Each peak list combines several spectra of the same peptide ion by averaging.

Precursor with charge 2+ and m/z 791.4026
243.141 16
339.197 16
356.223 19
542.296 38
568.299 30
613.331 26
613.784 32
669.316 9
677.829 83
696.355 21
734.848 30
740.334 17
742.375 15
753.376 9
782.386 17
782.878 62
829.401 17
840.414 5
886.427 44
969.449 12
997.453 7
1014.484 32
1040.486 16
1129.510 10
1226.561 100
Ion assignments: 542.296 [y5+], 613.331 [y6+], 742.375 [y7+], 829.401 [y8+], 886.427 [y9+], 1014.484 [y10+], 1129.510 [y11+], 1226.561 [y12+], 613.784 [y12++], 677.829 [y13++], 734.848 [y14++], 356.223 [b3+], 568.299 [b5+], 696.355 [b6+], 753.376 [b7+], 840.414 [b8+], 969.449 [b9+], 1040.486 [b10+], 997.453 [y10-NH3+], 669.316 [y13-NH3++], 339.197 [b3-NH3+], 782.386 [prec-H2O++], 782.878 [prec-NH3++], 243.141 [int. NK]
Shortlist:
  INKPDQGSEAPAAQR, 99%
PTMs: none
Formula: C65H108N22O24
Intensity explained: 98%
Bonds covered: 10 of 14
Order not shown by the fragments: P11-R15

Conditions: Taxonomy: Zea mays. Ions fragmented via CID.